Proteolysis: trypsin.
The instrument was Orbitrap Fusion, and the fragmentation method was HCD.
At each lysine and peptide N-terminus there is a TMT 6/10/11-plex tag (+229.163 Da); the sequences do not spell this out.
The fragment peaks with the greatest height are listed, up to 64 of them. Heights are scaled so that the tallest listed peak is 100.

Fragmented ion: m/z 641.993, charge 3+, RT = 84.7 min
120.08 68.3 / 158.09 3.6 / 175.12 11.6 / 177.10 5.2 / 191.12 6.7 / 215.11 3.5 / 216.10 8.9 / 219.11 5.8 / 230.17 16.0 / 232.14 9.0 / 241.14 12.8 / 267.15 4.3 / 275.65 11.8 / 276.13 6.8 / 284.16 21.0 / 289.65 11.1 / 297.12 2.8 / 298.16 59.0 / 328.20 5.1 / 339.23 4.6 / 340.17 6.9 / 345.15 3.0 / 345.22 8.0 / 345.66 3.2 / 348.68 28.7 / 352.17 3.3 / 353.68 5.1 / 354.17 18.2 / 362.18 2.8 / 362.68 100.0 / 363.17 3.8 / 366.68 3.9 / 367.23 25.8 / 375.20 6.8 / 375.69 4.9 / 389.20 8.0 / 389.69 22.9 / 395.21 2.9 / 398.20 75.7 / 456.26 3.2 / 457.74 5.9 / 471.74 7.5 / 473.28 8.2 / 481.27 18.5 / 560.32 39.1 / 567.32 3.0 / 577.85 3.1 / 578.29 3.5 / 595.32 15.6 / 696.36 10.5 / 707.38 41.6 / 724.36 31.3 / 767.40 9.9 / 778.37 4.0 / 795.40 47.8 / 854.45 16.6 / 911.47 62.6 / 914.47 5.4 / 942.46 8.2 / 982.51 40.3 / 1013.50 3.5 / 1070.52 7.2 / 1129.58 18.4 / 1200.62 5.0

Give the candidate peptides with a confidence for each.
HNNEAFAGFFSQIGR (99%)

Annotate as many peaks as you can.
{"120.08": "Imm-F", "158.09": "y1-NH3", "175.12": "y1", "191.12": "int(AF-CO)", "215.11": "y2-NH3", "216.10": "int(SQ)", "219.11": "int(AF)", "230.17": "tag ion", "232.14": "y2", "241.14": "b2++", "276.13": "int(FAG)", "289.65": "b3-NH3++", "298.16": "b3++", "328.20": "y3-NH3", "339.23": "a1", "345.15": "int(FSQ-H2O)", "345.22": "y3", "352.17": "int(GFF)", "353.68": "b4-H2O++", "354.17": "b4-NH3++", "362.68": "b4++", "363.17": "int(FSQ)", "367.23": "b1", "389.20": "b5-H2O++", "389.69": "b5-NH3++", "398.20": "b5++", "456.26": "y4-NH3", "471.74": "b6++", "473.28": "y4", "481.27": "b2", "560.32": "y5", "567.32": "a3", "578.29": "b3-NH3", "595.32": "b3", "696.36": "a4", "707.38": "y6", "724.36": "b4", "767.40": "a5", "778.37": "b5-NH3", "795.40": "b5", "854.45": "y7", "911.47": "y8", "914.47": "a6", "942.46": "b6", "982.51": "y9", "1013.50": "b7", "1070.52": "b8", "1129.58": "y10", "1200.62": "y11"}

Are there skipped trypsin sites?
No.

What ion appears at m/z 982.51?
Assignment for m/z 982.51: y9, i.e. the last 9 residues (AGFFSQIGR), charge 1+.

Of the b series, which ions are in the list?
b1, b2, b3, b4, b5, b6, b7 and b8.

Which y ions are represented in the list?
y1, y2, y3, y4, y5, y6, y7, y8, y9, y10 and y11.